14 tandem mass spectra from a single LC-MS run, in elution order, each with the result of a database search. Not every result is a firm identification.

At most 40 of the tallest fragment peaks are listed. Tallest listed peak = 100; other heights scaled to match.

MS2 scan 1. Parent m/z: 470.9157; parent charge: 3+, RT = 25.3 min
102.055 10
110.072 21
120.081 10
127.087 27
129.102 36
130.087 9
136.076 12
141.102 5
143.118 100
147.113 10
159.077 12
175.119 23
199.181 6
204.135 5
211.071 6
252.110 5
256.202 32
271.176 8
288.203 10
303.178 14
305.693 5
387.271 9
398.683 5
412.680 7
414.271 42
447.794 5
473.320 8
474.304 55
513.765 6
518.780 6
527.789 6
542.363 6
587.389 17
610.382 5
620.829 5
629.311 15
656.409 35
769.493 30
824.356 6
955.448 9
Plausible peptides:
1. KNH(cam)EEEISVLR | very weak
2. KNHEEE(cam)ISVLR | very weak
3. KNHEE(cam)EISVLR | very weak
4. KNHE(cam)EEISVLR | very weak
Observed mass: 1409.725 Da
Fragment assignments, assuming the first: [(474.304, "y4"), (175.119, "y1"), (110.072, "immonium H"), (587.389, "y5"), (288.203, "y2"), (102.055, "immonium E"), (387.271, "y3"), (271.176, "y2-NH3"), (412.680, "b6^2"), (824.356, "b6")]

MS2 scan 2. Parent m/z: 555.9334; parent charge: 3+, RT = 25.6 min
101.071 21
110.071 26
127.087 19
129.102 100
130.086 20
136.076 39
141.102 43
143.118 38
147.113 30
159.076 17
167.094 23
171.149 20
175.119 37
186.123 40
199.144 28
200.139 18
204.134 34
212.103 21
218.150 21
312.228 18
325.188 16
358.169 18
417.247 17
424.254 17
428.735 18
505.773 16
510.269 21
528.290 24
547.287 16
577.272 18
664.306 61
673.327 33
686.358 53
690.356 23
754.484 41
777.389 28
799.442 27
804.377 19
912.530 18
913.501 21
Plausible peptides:
1. RTDKD(cam)SEISC(cam)LER | very weak
2. RTD(cam)KDSEISC(cam)LER | very weak
3. (cam)-RTDKDSEISC(cam)LER | very weak
4. RTDK(cam)DSEISC(cam)LER | very weak
Observed mass: 1664.778 Da
Fragment assignments, assuming the first: [(664.306, "y5"), (175.119, "y1"), (673.327, "b5"), (777.389, "y6"), (577.272, "y4"), (417.247, "y3")]

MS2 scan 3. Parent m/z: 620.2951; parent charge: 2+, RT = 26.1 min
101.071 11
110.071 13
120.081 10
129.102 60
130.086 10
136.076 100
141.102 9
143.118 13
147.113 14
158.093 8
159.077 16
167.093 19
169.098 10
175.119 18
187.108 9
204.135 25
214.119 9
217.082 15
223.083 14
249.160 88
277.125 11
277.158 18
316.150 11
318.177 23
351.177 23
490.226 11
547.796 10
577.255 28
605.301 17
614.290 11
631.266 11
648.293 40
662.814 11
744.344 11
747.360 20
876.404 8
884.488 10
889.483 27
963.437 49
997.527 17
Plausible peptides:
1. YLSEVASGD(cam)NK | very weak
2. YLSEVASGDNK(cam) | very weak
Observed mass: 1238.576 Da
Fragment assignments, assuming the first: [(136.076, "immonium Y"), (249.160, "a2"), (129.102, "y1-H2O"), (963.437, "y9"), (648.293, "y6"), (577.255, "y5"), (747.360, "y7"), (277.158, "b2"), (159.077, "int AS"), (217.082, "int SE"), (147.113, "y1"), (316.150, "int SEV"), (490.226, "y4"), (631.266, "y6-NH3"), (130.086, "y1-NH3"), (876.404, "y8")]

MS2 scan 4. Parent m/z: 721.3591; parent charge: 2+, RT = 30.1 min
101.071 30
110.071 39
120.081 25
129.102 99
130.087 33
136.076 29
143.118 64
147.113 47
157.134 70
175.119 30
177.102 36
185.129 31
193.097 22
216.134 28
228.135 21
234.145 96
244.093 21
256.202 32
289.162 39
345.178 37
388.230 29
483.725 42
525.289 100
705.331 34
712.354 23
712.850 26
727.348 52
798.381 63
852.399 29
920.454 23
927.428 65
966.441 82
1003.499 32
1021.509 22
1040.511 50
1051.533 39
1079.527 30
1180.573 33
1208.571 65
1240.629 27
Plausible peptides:
1. FTRNE(cam)FNLESK | weak
2. (cam)-FTRNEFNLESK | very weak
Observed mass: 1440.704 Da
Fragment assignments, assuming the first: [(129.102, "y1-H2O"), (234.145, "y2"), (966.441, "b7"), (1208.571, "b9"), (147.113, "y1"), (483.725, "b7^2"), (1051.533, "a8"), (345.178, "y3-H2O"), (705.331, "b5"), (130.087, "y1-NH3"), (1180.573, "a9"), (1079.527, "b8"), (852.399, "b6"), (216.134, "y2-H2O"), (712.850, "precursor-NH3^2"), (120.081, "immonium F"), (712.354, "precursor-H2O^2")]

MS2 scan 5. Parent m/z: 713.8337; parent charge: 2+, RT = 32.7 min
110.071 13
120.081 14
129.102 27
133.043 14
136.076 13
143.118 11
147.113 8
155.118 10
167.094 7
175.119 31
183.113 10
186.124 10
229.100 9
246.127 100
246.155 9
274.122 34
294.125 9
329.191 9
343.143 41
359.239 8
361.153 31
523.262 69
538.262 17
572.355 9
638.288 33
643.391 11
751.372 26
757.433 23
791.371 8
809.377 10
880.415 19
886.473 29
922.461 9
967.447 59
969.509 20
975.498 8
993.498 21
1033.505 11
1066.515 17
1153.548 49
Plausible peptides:
1. C(cam)LSVSELN(deam)GQYR | very strong
PTMs: carbamidomethylation on C1 and deamidation on N8
Elemental formula: C59H95N17O22S
Protein: Low-density lipoprotein receptor-related protein 2 (LRP2, F6ZGI6)
Taxon: Equus caballus
Observed mass: 1425.653 Da
Order not fixed by the main ion series: C1-L2, G9-Y11
Fragment assignments: [(246.127, "a2"), (523.262, "y4"), (967.447, "y8"), (1153.548, "y10"), (343.143, "b3-H2O"), (274.122, "b2"), (638.288, "y5"), (175.119, "y1"), (361.153, "b3"), (751.372, "y6"), (880.415, "y7"), (1066.515, "y9"), (133.043, "a1"), (136.076, "immonium Y")]

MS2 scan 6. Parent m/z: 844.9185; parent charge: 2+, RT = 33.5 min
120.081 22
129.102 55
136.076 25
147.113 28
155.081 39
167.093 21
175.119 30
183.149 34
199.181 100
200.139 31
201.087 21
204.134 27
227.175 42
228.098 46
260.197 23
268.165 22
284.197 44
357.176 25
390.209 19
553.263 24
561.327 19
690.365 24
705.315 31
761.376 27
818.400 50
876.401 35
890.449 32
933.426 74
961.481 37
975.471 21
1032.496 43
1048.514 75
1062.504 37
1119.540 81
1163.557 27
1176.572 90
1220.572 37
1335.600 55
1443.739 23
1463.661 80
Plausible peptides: no confident match
Observed mass: 1687.822 Da

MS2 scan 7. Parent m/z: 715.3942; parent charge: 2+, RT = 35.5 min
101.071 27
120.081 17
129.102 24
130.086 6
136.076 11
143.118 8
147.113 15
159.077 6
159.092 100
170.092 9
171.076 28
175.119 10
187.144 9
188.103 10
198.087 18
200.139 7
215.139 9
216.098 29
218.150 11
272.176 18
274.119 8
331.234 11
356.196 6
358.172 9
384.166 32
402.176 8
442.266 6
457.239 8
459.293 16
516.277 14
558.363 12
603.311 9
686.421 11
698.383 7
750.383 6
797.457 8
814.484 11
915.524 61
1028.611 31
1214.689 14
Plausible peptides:
1. (cam)-ASWITQQVQLAK | moderate
Observed mass: 1428.774 Da
Fragment assignments: [(159.092, "immonium W"), (915.524, "y8"), (384.166, "b3-H2O"), (1028.611, "y9"), (216.098, "b2"), (101.071, "a1"), (129.102, "y1-H2O"), (198.087, "b2-H2O"), (459.293, "y4"), (147.113, "y1"), (1214.689, "y10"), (558.363, "y5"), (814.484, "y7"), (686.421, "y6"), (331.234, "y3"), (218.150, "y2"), (188.103, "a2"), (187.144, "int IT-CO"), (358.172, "int TQQ"), (215.139, "int IT"), (274.119, "int SW"), (402.176, "b3"), (457.239, "int TQQV"), (797.457, "y7-NH3"), (200.139, "y2-H2O"), (442.266, "y4-NH3"), (130.086, "y1-NH3"), (356.196, "int QQV")]

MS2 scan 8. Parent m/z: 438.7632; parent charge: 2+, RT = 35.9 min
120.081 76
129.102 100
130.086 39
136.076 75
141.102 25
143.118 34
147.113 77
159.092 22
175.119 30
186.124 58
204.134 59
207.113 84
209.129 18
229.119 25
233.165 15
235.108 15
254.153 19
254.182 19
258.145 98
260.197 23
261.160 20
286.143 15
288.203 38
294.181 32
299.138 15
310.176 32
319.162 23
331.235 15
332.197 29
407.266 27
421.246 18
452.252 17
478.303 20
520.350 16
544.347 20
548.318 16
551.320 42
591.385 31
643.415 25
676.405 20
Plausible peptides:
1. (cam)-DIIFAIK | very weak
2. D(cam)IIFAIK | very weak
Observed mass: 875.512 Da
Fragment assignments, assuming the first: [(129.102, "y1-H2O"), (258.145, "a2"), (147.113, "y1"), (120.081, "immonium F"), (130.086, "y1-NH3"), (591.385, "y5"), (332.197, "int IFA"), (260.197, "y2"), (478.303, "y4"), (331.235, "y3"), (286.143, "b2")]

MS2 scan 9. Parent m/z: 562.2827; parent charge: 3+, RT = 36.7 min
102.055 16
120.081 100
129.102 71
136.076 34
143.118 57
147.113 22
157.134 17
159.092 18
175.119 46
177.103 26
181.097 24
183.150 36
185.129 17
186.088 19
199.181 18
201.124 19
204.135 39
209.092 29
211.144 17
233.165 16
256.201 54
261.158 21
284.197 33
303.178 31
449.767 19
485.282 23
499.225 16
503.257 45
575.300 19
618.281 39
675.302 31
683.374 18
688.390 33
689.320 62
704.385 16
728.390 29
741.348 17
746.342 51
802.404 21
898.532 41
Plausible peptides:
1. (cam)-GQNAALEAAIADAEQR | very weak
2. GQNAALE(cam)AAIADAEQR | very weak
Observed mass: 1683.826 Da
Fragment assignments, assuming the first: [(689.320, "y6"), (175.119, "y1"), (503.257, "y4"), (618.281, "y5"), (303.178, "y2"), (802.404, "y7"), (741.348, "b7"), (499.225, "b5"), (102.055, "immonium E")]

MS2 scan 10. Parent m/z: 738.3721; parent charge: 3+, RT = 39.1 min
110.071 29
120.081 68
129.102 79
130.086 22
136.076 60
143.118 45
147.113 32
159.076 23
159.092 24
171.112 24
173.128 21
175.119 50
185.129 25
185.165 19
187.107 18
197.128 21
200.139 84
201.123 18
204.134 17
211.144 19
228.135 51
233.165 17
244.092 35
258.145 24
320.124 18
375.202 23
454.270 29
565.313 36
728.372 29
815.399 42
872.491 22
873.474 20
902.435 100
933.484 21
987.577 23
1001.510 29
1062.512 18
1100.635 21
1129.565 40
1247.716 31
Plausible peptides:
1. LGSPVPSC(cam)SVVGAVSSYYVQR isolated at M+1 | very strong
PTMs: carbamidomethylation on C8
Elemental formula: C97H154N26O31S
Protein: Xylulose kinase (XYLB, A0A3Q2KS71)
Taxon: Equus caballus
Observed mass: 2212.094 Da (M+1 peak)
Order not fixed by the main ion series: L1-G2, P4-V5, P6-V11, G12-A13, Y18-Q20
Fragment assignments: [(902.435, "y7"), (136.076, "immonium Y"), (228.135, "int VGA"), (175.119, "y1"), (143.118, "a2"), (815.399, "y6"), (1129.565, "y10"), (565.313, "y4"), (454.270, "b5"), (1001.510, "y8"), (728.372, "y5"), (258.145, "b3"), (171.112, "b2")]

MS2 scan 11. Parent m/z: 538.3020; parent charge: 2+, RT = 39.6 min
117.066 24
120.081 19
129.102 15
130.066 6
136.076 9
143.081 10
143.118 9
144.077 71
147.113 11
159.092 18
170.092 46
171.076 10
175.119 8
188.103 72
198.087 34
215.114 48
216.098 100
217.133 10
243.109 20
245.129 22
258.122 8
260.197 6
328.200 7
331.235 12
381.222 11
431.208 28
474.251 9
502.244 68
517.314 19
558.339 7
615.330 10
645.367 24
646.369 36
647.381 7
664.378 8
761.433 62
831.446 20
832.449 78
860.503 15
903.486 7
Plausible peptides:
1. (cam)-SAVPFWAIK | moderate
Observed mass: 1074.589 Da
Fragment assignments: [(216.098, "b2"), (188.103, "a2"), (502.244, "int PFWA"), (761.433, "y6"), (198.087, "b2-H2O"), (431.208, "int PFW"), (117.066, "a1"), (245.129, "int PF"), (120.081, "immonium F"), (517.314, "y4"), (159.092, "immonium W"), (129.102, "y1-H2O"), (860.503, "y7"), (331.235, "y3"), (381.222, "y6^2"), (147.113, "y1"), (615.330, "int PFWAI"), (217.133, "int PF-CO"), (664.378, "y5"), (258.122, "int WA"), (260.197, "y2")]

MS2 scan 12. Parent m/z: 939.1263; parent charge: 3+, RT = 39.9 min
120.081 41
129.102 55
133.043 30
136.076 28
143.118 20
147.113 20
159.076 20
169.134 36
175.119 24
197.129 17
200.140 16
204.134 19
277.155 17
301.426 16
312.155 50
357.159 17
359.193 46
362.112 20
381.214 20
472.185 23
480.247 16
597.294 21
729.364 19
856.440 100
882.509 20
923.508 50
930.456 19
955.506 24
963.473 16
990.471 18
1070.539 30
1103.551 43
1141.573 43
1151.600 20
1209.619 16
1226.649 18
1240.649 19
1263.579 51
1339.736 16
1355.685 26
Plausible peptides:
1. GPDGDLHANLLC(cam)PVDVADVPEGTLPDK isolated at M+1 | strong
PTMs: carbamidomethylation on C12
Elemental formula: C121H192N32O43S
Protein: Iduronate 2-sulfatase (IDS, A0A3Q2I943)
Taxon: Equus caballus
Observed mass: 2814.357 Da (M+1 peak)
Order not fixed by the main ion series: G1-L10, P13-V14, P20-L24, P25-D26
Fragment assignments: [(856.440, "y8"), (129.102, "y1-H2O"), (1263.579, "b12"), (312.155, "int PVD"), (359.193, "y3"), (1103.551, "b11"), (1141.573, "y11"), (133.043, "immonium C(cam)"), (1070.539, "y10"), (1355.685, "y13"), (955.506, "y9"), (472.185, "int C(cam)PVD"), (147.113, "y1"), (1240.649, "y12"), (990.471, "b10"), (357.159, "int C(cam)PV")]

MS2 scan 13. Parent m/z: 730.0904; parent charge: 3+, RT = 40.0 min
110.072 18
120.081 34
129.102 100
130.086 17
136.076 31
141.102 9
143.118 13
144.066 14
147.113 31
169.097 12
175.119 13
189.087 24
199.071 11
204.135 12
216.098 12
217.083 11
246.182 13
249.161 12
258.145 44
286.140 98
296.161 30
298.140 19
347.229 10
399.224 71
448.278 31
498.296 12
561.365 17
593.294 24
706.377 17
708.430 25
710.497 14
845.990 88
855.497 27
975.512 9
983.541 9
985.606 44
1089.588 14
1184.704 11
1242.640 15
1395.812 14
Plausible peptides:
1. (cam)-VELVPPTPAEIPTAIQSLKK | very weak
2. VE(cam)LVPPTPAEIPTAIQSLKK | very weak
Observed mass: 2187.249 Da
Fragment assignments, assuming the first: [(129.102, "a1"), (286.140, "b2"), (845.990, "y16^2"), (399.224, "b3"), (985.606, "y9"), (258.145, "a2"), (147.113, "y1"), (296.161, "int PPT"), (593.294, "int PPTPAE"), (298.140, "int PAE"), (130.086, "y1-NH3"), (1395.812, "y13"), (498.296, "b4"), (169.097, "int PA"), (216.098, "int QS"), (141.102, "int PA-CO")]

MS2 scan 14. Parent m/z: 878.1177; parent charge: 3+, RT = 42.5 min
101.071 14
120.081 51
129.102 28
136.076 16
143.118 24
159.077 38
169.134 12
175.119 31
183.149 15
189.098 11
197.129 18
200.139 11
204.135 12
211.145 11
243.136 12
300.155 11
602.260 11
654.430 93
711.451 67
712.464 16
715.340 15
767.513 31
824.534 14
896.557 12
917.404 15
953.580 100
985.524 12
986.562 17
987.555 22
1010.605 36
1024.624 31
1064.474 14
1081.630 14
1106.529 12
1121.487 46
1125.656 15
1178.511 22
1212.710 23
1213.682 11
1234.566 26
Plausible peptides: unidentified
Observed mass: 2631.331 Da

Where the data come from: Sample organism: Equus caballus. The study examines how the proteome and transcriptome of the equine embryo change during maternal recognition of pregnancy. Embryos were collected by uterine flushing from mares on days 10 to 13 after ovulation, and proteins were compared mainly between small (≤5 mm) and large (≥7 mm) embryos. The sample: material: embryo (conceptus). The enzyme used for digestion was trypsin. These are HCD spectra acquired on Q Exactive HF.